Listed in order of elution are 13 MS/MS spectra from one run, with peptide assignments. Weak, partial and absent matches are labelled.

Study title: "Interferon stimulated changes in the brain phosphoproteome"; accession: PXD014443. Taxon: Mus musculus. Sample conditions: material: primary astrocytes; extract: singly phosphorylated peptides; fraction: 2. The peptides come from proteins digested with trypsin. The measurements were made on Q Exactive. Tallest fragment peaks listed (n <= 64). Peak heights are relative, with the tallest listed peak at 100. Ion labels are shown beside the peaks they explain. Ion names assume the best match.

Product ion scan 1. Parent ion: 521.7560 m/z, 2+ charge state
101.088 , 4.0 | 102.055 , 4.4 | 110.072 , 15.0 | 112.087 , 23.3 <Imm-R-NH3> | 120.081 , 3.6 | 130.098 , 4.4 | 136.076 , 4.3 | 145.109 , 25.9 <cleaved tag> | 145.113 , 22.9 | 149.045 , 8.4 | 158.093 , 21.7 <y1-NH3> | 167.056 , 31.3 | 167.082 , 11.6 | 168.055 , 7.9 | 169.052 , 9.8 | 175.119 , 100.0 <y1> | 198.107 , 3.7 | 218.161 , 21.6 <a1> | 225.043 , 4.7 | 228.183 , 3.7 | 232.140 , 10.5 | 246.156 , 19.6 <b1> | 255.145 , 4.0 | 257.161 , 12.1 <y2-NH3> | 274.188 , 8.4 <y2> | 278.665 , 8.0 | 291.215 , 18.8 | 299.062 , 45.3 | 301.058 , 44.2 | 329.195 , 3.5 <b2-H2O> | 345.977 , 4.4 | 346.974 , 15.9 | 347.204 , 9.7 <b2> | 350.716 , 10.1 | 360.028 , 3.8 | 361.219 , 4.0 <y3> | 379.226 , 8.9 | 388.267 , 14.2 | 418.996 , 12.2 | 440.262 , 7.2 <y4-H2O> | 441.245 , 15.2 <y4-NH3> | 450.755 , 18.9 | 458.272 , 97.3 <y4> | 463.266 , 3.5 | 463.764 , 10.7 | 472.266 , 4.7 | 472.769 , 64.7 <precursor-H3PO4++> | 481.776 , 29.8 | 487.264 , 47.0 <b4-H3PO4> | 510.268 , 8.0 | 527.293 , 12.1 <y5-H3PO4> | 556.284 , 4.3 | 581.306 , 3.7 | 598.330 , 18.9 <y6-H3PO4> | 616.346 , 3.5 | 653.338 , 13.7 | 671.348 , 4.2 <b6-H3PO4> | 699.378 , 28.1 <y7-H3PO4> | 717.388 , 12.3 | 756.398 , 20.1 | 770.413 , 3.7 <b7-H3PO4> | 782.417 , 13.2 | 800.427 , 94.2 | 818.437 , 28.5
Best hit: [iTRAQ4plex]-TTAS[Phospho]PSVR
Match confidence: 99%

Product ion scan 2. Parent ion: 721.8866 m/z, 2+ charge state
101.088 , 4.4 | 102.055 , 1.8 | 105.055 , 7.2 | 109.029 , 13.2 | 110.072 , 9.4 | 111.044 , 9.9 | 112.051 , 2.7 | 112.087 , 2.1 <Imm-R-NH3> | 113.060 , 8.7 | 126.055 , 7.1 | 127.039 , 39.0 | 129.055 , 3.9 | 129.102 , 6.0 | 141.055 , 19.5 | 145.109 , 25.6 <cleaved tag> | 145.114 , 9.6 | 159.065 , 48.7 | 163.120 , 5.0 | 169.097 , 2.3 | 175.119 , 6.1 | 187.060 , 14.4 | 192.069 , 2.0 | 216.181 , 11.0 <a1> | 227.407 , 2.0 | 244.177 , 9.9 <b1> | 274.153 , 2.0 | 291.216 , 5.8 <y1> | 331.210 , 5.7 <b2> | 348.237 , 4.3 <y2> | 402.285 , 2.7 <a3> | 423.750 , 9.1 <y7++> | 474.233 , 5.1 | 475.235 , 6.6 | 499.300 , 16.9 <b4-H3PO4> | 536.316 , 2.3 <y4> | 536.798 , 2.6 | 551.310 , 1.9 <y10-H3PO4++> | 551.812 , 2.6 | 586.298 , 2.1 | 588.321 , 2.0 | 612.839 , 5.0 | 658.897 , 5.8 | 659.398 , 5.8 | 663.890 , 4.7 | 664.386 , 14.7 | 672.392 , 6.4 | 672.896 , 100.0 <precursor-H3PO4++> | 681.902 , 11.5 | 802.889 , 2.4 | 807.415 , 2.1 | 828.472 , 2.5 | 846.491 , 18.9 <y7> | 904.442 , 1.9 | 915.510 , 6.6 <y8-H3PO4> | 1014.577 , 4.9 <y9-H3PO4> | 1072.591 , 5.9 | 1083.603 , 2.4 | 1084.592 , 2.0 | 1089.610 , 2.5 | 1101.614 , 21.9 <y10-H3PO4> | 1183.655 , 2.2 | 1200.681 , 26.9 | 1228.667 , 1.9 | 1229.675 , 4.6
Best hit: [iTRAQ4plex]-VSVS[Phospho]PGRTSGK[iTRAQ4plex]
Match confidence: 99%

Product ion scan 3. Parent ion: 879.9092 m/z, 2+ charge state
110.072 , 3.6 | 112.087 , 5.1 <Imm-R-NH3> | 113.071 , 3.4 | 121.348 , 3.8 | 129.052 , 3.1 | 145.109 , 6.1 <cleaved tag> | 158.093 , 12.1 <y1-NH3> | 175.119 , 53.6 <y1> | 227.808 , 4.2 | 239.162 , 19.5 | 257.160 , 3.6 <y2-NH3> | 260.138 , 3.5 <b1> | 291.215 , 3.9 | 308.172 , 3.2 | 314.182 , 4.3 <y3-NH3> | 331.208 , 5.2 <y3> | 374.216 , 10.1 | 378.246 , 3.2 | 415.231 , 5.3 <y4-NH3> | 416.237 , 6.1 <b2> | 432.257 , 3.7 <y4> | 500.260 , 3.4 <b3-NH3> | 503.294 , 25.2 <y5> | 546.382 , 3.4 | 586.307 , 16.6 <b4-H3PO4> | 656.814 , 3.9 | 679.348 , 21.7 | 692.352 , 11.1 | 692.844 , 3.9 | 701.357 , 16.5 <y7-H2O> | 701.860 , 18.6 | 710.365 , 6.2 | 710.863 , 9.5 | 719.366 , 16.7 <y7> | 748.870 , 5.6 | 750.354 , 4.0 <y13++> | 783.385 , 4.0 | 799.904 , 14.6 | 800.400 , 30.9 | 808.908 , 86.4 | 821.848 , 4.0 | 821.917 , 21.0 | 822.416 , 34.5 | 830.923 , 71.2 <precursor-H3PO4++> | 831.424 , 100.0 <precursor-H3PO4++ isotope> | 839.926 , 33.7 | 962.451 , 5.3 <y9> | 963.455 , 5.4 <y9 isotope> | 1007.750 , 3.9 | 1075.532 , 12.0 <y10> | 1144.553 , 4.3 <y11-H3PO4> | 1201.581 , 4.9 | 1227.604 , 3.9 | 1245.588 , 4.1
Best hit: [iTRAQ4plex]-DRTS[Phospho]LNESEATGVR
Match confidence: 98%

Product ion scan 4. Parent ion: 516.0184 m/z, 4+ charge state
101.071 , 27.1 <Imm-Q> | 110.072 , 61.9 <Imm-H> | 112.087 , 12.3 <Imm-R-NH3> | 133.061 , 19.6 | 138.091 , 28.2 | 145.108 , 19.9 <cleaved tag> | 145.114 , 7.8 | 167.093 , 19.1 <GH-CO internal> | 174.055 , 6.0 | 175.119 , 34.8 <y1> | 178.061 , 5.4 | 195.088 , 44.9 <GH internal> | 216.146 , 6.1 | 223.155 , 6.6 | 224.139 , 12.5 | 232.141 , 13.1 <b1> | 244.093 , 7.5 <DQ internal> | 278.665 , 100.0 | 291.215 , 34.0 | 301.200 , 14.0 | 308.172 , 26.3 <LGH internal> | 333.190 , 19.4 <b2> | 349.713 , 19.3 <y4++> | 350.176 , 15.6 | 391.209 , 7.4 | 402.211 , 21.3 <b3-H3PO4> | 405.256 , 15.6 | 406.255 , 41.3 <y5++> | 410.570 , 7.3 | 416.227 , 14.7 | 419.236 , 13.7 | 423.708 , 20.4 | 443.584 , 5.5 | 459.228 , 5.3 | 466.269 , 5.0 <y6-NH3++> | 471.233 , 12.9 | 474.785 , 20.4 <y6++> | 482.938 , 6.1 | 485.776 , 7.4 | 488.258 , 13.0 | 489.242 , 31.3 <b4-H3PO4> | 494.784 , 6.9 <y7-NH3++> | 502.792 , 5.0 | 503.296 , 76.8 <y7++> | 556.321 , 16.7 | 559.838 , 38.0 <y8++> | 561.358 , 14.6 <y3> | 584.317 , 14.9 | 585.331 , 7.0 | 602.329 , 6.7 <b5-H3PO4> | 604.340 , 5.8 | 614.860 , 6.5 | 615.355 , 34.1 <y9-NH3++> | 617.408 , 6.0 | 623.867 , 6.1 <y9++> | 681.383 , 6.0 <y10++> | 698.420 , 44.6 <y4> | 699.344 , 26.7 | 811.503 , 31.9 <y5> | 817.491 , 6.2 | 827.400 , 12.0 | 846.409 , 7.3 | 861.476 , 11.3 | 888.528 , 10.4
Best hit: [iTRAQ4plex]-STS[Phospho]SIDQLGHLHNK[iTRAQ4plex]R
Match confidence: 65%
Could also be: [iTRAQ4plex]-STSS[Phospho]IDQLGHLHNK[iTRAQ4plex]R [30%]
Same sequence; the site is what is uncertain.

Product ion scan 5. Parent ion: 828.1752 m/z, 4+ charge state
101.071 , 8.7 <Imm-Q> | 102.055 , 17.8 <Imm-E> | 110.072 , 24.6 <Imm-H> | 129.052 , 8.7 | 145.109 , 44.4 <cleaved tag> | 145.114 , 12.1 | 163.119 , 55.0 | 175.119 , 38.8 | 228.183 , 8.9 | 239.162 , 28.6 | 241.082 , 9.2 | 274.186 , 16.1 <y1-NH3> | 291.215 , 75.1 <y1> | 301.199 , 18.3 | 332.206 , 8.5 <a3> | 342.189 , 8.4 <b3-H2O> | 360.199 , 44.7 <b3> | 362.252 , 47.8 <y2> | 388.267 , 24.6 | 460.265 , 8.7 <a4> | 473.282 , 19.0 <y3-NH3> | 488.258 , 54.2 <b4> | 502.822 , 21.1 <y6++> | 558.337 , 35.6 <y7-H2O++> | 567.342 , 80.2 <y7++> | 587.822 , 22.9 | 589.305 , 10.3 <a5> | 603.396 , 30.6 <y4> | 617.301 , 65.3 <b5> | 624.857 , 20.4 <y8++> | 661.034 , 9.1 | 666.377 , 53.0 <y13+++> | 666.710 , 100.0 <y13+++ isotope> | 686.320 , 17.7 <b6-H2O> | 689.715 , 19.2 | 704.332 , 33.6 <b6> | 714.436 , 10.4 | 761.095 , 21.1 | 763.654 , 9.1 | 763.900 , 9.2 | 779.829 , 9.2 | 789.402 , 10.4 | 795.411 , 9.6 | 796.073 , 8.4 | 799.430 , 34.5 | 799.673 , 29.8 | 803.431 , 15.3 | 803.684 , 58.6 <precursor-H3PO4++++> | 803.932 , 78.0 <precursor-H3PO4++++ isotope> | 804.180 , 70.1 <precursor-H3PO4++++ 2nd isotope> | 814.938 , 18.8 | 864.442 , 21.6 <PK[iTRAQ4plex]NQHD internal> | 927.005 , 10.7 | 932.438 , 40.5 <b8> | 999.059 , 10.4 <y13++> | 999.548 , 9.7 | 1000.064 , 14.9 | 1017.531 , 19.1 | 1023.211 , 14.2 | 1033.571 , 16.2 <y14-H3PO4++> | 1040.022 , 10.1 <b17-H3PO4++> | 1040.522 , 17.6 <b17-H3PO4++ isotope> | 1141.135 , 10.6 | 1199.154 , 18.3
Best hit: [iTRAQ4plex]-GSAQESLDTIS[Phospho]PK[iTRAQ4plex]NQHDEK[iTRAQ4plex]ELQAK[iTRAQ4plex]
Match confidence: 95%

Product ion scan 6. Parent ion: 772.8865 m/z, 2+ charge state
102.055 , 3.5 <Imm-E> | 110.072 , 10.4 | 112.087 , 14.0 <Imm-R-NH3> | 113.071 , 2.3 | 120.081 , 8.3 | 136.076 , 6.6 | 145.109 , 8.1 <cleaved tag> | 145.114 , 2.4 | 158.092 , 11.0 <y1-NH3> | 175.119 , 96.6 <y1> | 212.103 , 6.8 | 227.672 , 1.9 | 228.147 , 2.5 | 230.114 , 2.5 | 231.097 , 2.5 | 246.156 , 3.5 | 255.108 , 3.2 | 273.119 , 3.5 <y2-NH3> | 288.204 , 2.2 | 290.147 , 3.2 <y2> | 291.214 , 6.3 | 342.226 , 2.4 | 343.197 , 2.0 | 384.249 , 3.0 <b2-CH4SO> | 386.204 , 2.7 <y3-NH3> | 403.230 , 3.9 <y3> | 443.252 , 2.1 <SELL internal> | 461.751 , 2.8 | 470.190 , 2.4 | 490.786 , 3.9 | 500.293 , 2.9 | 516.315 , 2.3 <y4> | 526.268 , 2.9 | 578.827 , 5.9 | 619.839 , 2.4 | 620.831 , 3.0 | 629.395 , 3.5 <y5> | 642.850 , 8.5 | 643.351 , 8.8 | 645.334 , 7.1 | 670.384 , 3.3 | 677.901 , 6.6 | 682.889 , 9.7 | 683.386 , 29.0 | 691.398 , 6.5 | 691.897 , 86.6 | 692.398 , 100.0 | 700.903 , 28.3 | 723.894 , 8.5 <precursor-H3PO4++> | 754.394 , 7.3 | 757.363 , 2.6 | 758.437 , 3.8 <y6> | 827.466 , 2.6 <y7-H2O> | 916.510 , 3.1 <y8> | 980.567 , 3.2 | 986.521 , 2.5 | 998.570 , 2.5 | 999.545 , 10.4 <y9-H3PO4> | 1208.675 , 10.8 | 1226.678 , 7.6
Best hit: [iTRAQ4plex]-M[Oxidation]RT[Phospho]ASELLLDR
Match confidence: 65%
Could also be: [iTRAQ4plex]-M[Oxidation]RTAS[Phospho]ELLLDR [35%]
Same sequence; the site is what is uncertain.

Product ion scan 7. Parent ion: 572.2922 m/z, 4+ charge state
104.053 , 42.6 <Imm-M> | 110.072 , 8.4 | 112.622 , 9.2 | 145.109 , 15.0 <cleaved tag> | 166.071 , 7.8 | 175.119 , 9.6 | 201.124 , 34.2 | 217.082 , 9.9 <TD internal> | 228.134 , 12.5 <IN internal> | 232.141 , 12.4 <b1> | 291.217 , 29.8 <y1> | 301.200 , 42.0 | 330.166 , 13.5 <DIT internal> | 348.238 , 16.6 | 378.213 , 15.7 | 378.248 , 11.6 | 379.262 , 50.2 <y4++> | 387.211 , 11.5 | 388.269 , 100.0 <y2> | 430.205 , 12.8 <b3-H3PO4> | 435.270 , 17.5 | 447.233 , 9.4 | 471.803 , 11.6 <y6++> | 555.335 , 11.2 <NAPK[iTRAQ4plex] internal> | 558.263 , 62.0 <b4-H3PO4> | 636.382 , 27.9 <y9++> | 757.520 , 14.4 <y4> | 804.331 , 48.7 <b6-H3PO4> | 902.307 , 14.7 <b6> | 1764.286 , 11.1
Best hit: [iTRAQ4plex]-SES[Phospho]QMDITDINAPK[iTRAQ4plex]PK[iTRAQ4plex]
Match confidence: 95%

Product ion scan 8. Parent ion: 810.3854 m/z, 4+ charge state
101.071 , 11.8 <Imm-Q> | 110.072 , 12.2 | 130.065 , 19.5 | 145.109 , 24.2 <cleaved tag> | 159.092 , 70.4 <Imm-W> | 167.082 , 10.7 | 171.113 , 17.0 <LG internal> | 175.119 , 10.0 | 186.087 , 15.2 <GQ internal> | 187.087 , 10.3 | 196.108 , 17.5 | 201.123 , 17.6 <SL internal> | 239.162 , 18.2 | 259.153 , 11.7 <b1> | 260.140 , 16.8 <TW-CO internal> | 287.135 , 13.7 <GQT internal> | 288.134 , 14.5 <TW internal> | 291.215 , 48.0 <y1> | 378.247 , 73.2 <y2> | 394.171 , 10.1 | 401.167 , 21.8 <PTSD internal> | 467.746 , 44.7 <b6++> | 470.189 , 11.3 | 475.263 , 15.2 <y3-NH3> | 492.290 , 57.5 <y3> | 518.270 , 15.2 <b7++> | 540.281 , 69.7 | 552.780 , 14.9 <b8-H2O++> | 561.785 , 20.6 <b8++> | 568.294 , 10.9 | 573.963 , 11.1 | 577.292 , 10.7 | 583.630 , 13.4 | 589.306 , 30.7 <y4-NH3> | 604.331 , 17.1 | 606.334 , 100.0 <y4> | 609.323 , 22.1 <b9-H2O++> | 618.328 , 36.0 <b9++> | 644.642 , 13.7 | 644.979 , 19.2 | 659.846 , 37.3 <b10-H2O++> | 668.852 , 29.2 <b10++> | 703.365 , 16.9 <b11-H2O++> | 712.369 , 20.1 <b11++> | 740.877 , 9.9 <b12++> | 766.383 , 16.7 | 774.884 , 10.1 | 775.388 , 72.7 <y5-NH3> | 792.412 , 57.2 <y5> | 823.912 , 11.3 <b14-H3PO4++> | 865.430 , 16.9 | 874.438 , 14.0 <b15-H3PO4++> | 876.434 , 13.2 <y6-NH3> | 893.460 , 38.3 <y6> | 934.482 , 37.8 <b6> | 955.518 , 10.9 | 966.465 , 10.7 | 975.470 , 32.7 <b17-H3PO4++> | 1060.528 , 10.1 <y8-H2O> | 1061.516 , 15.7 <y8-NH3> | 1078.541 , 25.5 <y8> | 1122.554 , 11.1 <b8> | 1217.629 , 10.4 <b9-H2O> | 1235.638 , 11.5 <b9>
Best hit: [iTRAQ4plex]-NNSSK[iTRAQ4plex]DTSLTSGS[Phospho]PTSDLGQTWNNSK[iTRAQ4plex]
Match confidence: 90%

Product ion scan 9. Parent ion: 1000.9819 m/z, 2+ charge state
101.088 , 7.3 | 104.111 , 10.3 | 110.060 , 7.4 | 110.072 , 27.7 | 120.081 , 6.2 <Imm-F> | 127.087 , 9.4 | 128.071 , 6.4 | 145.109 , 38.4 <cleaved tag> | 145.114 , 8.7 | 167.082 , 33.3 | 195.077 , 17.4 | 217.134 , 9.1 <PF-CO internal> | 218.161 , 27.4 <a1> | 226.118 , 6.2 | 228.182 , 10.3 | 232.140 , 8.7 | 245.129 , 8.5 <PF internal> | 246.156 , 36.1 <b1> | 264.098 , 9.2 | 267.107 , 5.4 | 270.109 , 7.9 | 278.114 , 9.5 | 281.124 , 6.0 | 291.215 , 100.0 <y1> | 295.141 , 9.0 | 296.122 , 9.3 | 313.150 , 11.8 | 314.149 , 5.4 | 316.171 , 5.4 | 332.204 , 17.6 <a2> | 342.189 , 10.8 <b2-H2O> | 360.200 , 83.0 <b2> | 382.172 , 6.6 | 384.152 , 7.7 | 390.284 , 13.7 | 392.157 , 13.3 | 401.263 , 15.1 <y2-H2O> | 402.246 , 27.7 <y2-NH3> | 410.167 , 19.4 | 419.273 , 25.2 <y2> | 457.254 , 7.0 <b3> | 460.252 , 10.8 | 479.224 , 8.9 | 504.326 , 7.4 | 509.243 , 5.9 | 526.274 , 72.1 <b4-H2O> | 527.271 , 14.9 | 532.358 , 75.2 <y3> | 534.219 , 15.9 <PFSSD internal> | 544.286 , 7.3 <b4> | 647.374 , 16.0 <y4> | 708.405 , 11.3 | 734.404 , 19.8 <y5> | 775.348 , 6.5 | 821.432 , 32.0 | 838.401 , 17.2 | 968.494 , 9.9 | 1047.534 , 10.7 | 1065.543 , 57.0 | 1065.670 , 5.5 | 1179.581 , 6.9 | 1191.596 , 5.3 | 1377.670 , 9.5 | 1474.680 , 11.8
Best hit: [iTRAQ4plex]-TNPSPT[Phospho]NPFSSDLQK[iTRAQ4plex]
Match confidence: 45%
Could also be: [iTRAQ4plex]-TNPS[Phospho]PTNPFSSDLQK[iTRAQ4plex] [40%]; [iTRAQ4plex]-TNPSPTNPFS[Phospho]SDLQK[iTRAQ4plex] [10%]
Same sequence; the site is what is uncertain.

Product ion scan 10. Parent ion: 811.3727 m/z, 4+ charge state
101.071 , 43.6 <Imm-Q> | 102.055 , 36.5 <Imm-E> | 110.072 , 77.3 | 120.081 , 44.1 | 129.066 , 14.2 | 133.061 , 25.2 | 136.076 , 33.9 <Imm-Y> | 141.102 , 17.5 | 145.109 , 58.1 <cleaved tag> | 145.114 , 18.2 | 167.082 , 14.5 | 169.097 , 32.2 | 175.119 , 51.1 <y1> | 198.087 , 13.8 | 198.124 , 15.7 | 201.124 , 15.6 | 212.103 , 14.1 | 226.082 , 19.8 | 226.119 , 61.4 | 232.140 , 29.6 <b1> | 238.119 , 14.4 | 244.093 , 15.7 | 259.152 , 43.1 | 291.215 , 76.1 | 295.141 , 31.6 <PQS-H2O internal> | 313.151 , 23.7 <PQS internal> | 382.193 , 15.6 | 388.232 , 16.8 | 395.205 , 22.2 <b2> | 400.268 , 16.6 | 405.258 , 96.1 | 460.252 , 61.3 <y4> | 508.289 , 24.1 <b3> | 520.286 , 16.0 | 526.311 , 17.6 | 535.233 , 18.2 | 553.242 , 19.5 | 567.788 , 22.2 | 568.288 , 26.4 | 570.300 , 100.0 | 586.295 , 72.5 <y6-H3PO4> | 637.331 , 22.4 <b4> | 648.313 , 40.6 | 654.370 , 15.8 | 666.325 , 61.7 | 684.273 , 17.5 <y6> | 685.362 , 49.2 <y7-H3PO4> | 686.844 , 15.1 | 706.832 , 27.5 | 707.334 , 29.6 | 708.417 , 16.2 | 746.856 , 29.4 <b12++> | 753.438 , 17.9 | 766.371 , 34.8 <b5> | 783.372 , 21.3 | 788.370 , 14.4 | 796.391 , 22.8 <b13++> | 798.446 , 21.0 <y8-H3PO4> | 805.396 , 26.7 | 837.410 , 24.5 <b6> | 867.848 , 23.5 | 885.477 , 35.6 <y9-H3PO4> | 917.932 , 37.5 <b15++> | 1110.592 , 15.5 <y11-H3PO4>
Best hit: [iTRAQ4plex]-SYLEEAPERSEGVQDAEPQSLVGS[Phospho]PSTR
Match confidence: 90%

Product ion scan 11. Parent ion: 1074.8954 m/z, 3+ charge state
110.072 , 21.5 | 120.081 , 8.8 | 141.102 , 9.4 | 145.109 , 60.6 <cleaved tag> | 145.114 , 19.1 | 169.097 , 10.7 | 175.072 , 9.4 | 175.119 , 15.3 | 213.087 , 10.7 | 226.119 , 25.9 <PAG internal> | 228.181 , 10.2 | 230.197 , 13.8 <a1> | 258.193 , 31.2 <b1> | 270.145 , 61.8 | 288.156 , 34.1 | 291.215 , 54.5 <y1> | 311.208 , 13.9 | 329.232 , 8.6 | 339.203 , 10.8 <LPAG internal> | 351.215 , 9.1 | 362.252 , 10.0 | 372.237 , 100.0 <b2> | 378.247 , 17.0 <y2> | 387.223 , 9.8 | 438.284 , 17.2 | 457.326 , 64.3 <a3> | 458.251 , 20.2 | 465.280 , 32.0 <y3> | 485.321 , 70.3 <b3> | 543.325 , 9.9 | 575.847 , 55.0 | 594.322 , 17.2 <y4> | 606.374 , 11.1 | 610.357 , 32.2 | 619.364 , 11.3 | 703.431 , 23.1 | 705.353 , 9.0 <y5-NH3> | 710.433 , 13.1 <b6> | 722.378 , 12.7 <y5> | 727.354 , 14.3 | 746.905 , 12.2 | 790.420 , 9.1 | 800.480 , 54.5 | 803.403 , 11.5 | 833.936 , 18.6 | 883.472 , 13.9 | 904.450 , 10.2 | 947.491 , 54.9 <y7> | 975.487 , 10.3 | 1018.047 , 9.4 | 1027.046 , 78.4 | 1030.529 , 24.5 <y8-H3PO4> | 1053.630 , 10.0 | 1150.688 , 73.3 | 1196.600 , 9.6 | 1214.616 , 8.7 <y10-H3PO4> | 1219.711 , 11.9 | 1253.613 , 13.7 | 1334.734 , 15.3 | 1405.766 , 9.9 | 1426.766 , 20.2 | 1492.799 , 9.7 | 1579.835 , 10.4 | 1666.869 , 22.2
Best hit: [iTRAQ4plex]-INLPAGILATGEK[iTRAQ4plex]QTDPST[Phospho]PQQESSK[iTRAQ4plex]
Match confidence: 80%
Could also be: [iTRAQ4plex]-INLPAGILATGEK[iTRAQ4plex]QTDPS[Phospho]TPQQESSK[iTRAQ4plex] [5%]
Same sequence; the site is what is uncertain.

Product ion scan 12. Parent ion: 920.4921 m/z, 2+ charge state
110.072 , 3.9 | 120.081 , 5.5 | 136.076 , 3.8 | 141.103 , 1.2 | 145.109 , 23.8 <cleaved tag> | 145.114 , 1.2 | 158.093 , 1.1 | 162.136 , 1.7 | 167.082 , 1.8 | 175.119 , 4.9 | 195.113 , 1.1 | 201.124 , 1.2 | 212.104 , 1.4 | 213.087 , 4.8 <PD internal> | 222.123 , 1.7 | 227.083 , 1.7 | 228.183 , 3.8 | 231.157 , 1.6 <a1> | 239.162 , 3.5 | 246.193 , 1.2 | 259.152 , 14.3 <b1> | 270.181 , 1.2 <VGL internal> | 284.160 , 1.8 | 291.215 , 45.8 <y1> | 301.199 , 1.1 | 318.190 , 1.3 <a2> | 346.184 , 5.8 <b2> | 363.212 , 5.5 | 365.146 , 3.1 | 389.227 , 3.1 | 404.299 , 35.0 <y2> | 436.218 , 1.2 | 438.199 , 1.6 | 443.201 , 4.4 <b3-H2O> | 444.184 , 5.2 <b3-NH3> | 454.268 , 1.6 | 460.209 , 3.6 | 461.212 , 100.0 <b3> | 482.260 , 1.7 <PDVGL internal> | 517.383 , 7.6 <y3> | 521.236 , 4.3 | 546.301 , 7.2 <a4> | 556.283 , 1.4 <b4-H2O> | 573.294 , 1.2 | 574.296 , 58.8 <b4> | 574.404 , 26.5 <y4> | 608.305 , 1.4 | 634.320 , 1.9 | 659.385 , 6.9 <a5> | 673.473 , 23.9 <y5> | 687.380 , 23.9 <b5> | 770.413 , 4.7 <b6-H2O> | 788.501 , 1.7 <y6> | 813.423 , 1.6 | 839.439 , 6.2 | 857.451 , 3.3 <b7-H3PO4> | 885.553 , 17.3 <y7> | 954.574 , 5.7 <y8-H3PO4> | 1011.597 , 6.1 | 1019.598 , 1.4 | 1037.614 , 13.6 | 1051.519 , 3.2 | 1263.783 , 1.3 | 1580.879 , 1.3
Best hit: [iTRAQ4plex]-NSDLLTS[Phospho]PDVGLLK[iTRAQ4plex]
Match confidence: 90%
Could also be: [iTRAQ4plex]-NSDLLT[Phospho]SPDVGLLK[iTRAQ4plex] [10%]
Same sequence; the site is what is uncertain.

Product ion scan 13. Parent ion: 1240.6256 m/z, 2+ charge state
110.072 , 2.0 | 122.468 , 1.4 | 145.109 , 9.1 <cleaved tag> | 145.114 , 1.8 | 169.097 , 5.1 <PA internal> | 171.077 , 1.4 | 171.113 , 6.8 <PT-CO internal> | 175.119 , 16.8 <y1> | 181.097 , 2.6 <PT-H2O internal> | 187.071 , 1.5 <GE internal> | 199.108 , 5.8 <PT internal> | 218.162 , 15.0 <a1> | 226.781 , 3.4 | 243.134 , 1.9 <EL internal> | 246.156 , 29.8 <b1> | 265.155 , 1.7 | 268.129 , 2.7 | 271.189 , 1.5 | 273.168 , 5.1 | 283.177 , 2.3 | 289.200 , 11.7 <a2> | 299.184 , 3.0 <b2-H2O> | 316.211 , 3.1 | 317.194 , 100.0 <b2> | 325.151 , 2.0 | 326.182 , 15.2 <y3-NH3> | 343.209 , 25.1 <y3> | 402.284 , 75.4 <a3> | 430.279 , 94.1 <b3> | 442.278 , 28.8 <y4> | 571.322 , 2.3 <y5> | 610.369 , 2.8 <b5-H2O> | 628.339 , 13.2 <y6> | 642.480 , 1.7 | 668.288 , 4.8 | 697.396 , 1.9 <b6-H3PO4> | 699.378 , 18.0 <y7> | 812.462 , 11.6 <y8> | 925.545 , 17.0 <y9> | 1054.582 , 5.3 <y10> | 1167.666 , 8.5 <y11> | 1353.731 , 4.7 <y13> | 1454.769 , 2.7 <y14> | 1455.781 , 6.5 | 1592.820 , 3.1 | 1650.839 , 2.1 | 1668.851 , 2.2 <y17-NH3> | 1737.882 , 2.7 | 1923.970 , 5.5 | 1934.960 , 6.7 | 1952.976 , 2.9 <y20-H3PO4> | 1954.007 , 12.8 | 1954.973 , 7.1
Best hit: [iTRAQ4plex]-TALPTS[Phospho]GSSTGELELLAGEVPAR
Match confidence: 45%
Could also be: [iTRAQ4plex]-TALPT[Phospho]SGSSTGELELLAGEVPAR [35%]; [iTRAQ4plex]-TALPTSGS[Phospho]STGELELLAGEVPAR [10%]; [iTRAQ4plex]-TALPTSGSS[Phospho]TGELELLAGEVPAR [10%]
Same sequence; the site is what is uncertain.